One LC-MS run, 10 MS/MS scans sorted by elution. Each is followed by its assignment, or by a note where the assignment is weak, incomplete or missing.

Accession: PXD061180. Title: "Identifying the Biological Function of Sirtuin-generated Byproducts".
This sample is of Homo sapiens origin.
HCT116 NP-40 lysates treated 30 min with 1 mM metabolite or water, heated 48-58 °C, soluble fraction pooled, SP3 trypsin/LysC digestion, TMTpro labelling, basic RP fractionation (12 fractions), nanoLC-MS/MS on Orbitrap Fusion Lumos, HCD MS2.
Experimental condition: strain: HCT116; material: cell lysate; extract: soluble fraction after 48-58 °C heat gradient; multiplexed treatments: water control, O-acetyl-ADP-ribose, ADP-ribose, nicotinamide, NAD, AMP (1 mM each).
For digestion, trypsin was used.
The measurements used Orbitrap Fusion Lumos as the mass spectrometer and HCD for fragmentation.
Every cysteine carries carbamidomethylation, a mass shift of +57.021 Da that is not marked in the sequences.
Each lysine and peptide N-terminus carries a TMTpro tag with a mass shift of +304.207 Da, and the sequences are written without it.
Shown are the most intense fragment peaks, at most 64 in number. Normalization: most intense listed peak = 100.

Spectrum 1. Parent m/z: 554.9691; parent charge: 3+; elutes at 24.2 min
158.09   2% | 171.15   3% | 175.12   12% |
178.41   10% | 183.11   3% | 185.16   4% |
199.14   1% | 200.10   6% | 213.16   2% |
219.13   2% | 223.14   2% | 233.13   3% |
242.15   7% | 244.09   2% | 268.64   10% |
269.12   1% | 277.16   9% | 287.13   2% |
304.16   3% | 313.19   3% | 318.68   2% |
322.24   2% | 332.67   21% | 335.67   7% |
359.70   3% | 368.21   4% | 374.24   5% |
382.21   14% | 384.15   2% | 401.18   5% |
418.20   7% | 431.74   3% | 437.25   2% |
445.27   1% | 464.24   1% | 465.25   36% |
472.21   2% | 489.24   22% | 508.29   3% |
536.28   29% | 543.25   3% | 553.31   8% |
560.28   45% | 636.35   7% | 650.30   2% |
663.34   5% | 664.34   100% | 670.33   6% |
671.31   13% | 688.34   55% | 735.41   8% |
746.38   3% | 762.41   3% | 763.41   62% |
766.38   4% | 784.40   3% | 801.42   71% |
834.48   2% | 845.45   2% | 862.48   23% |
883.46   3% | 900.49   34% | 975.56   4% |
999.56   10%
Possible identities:
#1 CAQVVLQAANER - very high, 99%
PTMs: only the fixed ones
Elemental formula: C63[13C]7H120N20[15N]2O22S
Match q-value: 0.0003
Observed mass: 1661.885 Da
Peaks accounted for: 175.12 y1, 304.16 y2, 418.20 y3, 489.24 y4, 560.28 y5, 688.34 y6, 801.42 y7, 900.49 y8, 999.56 y9, 465.25 b1, 536.28 b2, 664.34 b3, 763.41 b4, 862.48 b5, 975.56 b6, 158.09 y1-NH3, 287.13 y2-NH3, 401.18 y3-NH3, 472.21 y4-NH3, 543.25 y5-NH3, 670.33 y6-H2O, 671.31 y6-NH3, 335.67 y6-H2O++, 784.40 y7-NH3, 883.46 y8-NH3, 746.38 b4-NH3, 845.45 b5-NH3, 437.25 a1, 508.29 a2, 636.35 a3, 735.41 a4, 834.48 a5, 171.15 VV-CO internal, 185.16 VL-CO internal, 199.14 VV internal, 200.10 AQ internal, 213.16 VL internal, 242.15 LQ internal, 244.09 NE internal, 313.19 LQA internal

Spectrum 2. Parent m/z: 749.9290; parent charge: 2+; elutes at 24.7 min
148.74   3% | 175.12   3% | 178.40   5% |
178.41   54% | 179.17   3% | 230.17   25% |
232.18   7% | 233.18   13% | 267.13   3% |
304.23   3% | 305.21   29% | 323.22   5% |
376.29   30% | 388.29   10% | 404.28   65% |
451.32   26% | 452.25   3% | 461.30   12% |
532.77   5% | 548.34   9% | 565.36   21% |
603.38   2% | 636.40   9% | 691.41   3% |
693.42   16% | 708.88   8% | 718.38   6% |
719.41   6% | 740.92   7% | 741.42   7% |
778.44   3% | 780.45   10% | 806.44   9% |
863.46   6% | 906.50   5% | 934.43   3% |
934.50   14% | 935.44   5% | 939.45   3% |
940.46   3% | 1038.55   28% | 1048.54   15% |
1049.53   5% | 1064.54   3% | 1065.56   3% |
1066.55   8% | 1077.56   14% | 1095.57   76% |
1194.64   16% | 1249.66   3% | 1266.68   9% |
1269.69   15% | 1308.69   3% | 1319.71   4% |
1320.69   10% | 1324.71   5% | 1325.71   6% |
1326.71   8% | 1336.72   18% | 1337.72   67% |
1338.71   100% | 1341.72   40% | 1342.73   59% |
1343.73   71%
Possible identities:
#1 VGE[-18.0106]FSGANK - high, 90%
PTMs: dehydration on E3
Elemental formula: C55[13C]14H109N13[15N]4O19
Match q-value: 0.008
Observed mass: 1497.843 Da
Peaks accounted for: 451.32 y1, 565.36 y2, 636.40 y3, 693.42 y4, 780.45 y5, 1038.55 y7, 1095.57 y8, 404.28 b1, 461.30 b2, 719.41 b4, 806.44 b5, 863.46 b6, 934.50 b7, 1048.54 b8, 548.34 y2-NH3, 1077.56 y8-H2O, 376.29 a1, 691.41 a4, 778.44 a5, 906.50 a7, 740.92 parent-H2O++, 741.42 parent-NH3++, 305.21 cleaved tag

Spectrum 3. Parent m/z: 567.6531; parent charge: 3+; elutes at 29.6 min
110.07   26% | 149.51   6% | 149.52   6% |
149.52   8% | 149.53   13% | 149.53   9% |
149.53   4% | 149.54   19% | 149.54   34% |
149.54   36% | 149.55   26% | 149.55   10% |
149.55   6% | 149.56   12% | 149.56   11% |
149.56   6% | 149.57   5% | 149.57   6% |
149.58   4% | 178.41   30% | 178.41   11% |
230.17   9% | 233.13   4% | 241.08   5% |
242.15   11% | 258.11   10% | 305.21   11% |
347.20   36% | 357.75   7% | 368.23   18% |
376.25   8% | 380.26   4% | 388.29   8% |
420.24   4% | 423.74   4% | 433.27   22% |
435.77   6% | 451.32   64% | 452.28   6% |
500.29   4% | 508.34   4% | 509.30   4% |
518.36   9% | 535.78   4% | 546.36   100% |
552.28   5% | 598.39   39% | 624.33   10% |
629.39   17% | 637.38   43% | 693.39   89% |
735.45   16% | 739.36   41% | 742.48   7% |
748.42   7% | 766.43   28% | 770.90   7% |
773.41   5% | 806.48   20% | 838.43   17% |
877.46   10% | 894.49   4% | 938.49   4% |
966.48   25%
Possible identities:
#1 AGLM[+15.9949]LQEADK isolated at M+1 - moderate, 75%
#2 AGLM[+15.9949]LQ[+0.9840]EADK - very low, 15%
Observed mass: 1699.937 Da (M+1 peak)
Peaks accounted for under the best match: 451.32 y1, 637.38 y3, 766.43 y4, 894.49 y5, 376.25 b1, 433.27 b2, 546.36 b3, 693.39 b4, 806.48 b5, 748.42 y4-H2O, 877.46 y5-NH3, 629.39 b4-CH4SO, 742.48 b5-CH4SO, 518.36 a3, 305.21 cleaved tag

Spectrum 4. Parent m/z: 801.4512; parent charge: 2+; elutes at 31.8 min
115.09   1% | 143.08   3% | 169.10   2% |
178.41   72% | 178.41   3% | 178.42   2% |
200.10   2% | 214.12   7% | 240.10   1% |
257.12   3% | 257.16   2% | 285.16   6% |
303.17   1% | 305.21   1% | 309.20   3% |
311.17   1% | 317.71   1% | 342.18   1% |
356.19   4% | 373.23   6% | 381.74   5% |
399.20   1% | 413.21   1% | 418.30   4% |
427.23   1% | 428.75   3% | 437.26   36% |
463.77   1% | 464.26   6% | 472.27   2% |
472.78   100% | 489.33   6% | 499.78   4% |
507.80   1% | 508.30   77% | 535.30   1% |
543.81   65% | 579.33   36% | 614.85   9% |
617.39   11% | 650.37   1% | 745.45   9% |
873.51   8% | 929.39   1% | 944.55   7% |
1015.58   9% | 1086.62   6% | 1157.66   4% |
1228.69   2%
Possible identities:
#1 LAQQQAAAAAAAAAA - high, 90%
PTMs: only the fixed ones
Elemental formula: C62[13C]7H117N19[15N]2O22
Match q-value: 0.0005
Observed mass: 1600.888 Da
Peaks accounted for: 303.17 y4, 418.30 b1, 489.33 b2, 617.39 b3, 745.45 b4, 873.51 b5, 944.55 b6, 1015.58 b7, 1086.62 b8, 1157.66 b9, 1228.69 b10, 143.08 y2-H2O, 214.12 y3-H2O, 285.16 y4-H2O, 305.21 cleaved tag

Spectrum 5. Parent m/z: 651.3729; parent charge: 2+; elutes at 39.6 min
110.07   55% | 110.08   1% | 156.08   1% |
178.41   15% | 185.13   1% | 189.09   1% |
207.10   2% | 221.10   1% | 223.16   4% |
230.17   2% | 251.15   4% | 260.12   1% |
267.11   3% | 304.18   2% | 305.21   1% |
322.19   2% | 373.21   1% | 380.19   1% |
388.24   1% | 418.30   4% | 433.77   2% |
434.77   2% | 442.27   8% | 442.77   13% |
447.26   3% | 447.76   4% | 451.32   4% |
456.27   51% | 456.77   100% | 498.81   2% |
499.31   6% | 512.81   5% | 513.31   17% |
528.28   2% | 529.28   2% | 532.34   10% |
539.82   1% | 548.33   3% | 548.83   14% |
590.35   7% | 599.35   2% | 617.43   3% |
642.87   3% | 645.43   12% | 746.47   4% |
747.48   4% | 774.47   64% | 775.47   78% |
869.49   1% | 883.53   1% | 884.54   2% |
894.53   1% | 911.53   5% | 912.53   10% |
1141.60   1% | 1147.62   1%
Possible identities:
#1 LNLEHIATS - very high, 99%
PTMs: only the fixed ones
Elemental formula: C51[13C]7H97N13[15N]2O18
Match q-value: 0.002
Observed mass: 1300.731 Da
Peaks accounted for: 207.10 y2, 528.28 y5, 418.30 b1, 532.34 b2, 645.43 b3, 774.47 b4, 911.53 b5, 456.27 b5++, 512.81 b6++, 548.33 b7++, 189.09 y2-H2O, 260.12 y3-H2O, 373.21 y4-H2O, 447.26 b5-H2O++, 617.43 a3, 746.47 a4, 883.53 a5, 185.13 IA internal, 223.16 HI-CO internal, 251.15 HI internal, 267.11 EH internal, 322.19 HIA internal, 380.19 LEH internal, 110.07 imm. H, 305.21 cleaved tag

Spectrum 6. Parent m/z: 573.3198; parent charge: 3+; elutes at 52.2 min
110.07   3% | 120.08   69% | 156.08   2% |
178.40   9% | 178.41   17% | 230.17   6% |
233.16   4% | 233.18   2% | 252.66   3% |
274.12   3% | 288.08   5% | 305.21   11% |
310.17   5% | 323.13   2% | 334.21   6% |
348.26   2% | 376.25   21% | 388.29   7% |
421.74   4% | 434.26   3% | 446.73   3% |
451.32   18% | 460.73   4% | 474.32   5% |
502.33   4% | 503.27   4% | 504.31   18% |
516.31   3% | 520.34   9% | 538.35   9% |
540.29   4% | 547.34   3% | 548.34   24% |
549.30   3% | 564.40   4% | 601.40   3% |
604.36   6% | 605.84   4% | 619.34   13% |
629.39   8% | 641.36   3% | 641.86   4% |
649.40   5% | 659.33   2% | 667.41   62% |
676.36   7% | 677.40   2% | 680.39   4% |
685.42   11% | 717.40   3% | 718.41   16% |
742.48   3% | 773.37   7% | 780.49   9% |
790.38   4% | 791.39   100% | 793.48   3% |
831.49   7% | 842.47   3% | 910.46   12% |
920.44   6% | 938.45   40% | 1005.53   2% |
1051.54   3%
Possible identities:
#1 AQDGDFIFS[-18.0106]K - high, 90%
PTMs: dehydration on S9
Elemental formula: C67[13C]14H122N14[15N]4O22
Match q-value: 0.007
Observed mass: 1716.938 Da
Peaks accounted for: 451.32 y1, 520.34 y2, 667.41 y3, 334.21 y3++, 780.49 y4, 376.25 b1, 504.31 b2, 619.34 b3, 676.36 b4, 791.39 b5, 938.45 b6, 1051.54 b7, 502.33 y2-H2O, 649.40 y3-H2O, 659.33 b4-NH3, 773.37 b5-H2O, 920.44 b6-H2O, 348.26 a1, 910.46 a6, 288.08 DGD internal, 120.08 imm. F, 305.21 cleaved tag

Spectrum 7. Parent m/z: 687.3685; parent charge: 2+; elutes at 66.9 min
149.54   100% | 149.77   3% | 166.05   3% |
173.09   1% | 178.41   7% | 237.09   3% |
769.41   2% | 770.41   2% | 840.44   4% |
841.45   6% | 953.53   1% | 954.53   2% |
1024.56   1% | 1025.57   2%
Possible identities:
#1 FTTDAIALAM[+15.9949] - high, 90%
PTMs: oxidation on M10
Elemental formula: C55[13C]7H101N11[15N]2O19S
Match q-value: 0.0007
Observed mass: 1372.722 Da
Peaks accounted for: 166.05 y1, 237.09 y2, 769.41 b4, 840.44 b5, 953.53 b6, 1024.56 b7, 173.09 y2-CH4SO

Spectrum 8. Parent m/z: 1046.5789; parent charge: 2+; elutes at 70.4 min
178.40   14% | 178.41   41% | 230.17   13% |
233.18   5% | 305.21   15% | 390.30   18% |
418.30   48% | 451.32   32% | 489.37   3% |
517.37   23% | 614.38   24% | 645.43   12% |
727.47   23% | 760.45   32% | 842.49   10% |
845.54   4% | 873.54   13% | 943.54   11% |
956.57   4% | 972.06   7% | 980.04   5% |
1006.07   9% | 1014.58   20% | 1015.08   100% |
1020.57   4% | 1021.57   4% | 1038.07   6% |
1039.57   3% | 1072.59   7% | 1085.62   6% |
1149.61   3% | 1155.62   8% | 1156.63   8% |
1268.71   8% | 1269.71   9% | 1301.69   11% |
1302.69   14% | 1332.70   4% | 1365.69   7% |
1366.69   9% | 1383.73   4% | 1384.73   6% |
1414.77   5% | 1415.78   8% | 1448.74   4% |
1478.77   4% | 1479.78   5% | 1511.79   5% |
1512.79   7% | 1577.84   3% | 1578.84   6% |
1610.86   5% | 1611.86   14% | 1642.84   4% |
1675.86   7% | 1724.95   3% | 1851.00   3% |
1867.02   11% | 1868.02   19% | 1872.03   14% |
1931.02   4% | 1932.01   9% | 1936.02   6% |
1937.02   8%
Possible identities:
#1 IVQDLM[+15.9949]ETDLYK - very high, 99%
PTMs: oxidation on M6
Elemental formula: C81[13C]14H156N16[15N]4O29S
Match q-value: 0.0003
Observed mass: 2091.143 Da
Peaks accounted for: 451.32 y1, 614.38 y2, 727.47 y3, 842.49 y4, 943.54 y5, 1072.59 y6, 1332.70 y8, 418.30 b1, 517.37 b2, 645.43 b3, 760.45 b4, 873.54 b5, 1020.57 b6, 1149.61 b7, 1365.69 b9, 1478.77 b10, 1155.62 y7-CH4SO, 1268.71 y8-CH4SO, 1383.73 y9-CH4SO, 1511.79 y10-CH4SO, 1610.86 y11-CH4SO, 956.57 b6-CH4SO, 1085.62 b7-CH4SO, 1301.69 b9-CH4SO, 1414.77 b10-CH4SO, 1577.84 b11-CH4SO, 390.30 a1, 489.37 a2, 845.54 a5, 1014.58 parent-CH4SO++, 1038.07 parent-NH3++, 305.21 cleaved tag, 1021.57 b6 13C, 1156.63 y7-CH4SO 13C, 1269.71 y8-CH4SO 13C, 1302.69 b9-CH4SO 13C, 1366.69 b9 13C, 1384.73 y9-CH4SO 13C, 1479.78 b10 13C, 1512.79 y10-CH4SO 13C

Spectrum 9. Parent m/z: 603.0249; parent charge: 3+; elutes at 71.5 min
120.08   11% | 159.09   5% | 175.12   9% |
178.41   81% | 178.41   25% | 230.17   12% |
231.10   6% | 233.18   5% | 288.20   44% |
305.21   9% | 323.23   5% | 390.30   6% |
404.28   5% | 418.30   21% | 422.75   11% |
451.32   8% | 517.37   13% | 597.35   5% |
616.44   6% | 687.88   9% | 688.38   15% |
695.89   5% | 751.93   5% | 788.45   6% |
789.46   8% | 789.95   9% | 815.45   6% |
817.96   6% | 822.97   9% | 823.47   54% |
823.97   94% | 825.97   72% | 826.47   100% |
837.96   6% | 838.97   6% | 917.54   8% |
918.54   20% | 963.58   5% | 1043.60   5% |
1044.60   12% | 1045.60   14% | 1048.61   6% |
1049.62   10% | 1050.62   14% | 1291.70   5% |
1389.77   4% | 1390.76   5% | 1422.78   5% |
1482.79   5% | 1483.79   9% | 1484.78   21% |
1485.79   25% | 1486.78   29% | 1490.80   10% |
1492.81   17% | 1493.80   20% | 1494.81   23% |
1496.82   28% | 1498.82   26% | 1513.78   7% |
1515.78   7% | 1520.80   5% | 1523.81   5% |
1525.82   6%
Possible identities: unknown
Observed mass: 1806.053 Da

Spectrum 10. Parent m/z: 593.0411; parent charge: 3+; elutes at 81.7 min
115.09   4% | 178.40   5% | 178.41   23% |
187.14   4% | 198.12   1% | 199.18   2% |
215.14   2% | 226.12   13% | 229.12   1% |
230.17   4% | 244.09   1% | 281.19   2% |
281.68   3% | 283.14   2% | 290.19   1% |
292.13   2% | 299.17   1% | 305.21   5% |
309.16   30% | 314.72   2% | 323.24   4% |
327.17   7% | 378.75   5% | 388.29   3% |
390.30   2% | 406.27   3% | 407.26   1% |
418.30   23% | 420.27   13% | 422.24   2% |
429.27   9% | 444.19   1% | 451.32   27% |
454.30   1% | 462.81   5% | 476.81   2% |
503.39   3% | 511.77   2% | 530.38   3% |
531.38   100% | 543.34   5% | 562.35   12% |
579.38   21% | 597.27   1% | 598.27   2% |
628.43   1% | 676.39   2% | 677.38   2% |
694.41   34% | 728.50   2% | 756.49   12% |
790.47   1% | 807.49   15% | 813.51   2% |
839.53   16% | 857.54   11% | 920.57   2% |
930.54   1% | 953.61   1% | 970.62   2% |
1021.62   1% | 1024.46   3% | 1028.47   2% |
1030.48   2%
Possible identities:
#1 LLPQTLLDQK - very high, 99%
PTMs: only the fixed ones
Elemental formula: C69[13C]14H143N15[15N]4O22
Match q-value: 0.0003
Observed mass: 1776.101 Da
Peaks accounted for: 451.32 y1, 579.38 y2, 290.19 y2++, 694.41 y3, 807.49 y4, 920.57 y5, 1021.62 y6, 418.30 b1, 531.38 b2, 628.43 b3, 756.49 b4, 857.54 b5, 970.62 b6, 562.35 y2-NH3, 281.68 y2-NH3++, 676.39 y3-H2O, 677.38 y3-NH3, 790.47 y4-NH3, 839.53 b5-H2O, 390.30 a1, 503.39 a2, 728.50 a4, 187.14 TL-CO internal, 198.12 PQ-CO internal, 215.14 TL internal, 226.12 PQ internal, 229.12 LD internal, 244.09 DQ internal, 309.16 PQT-H2O internal, 327.17 PQT internal, 305.21 cleaved tag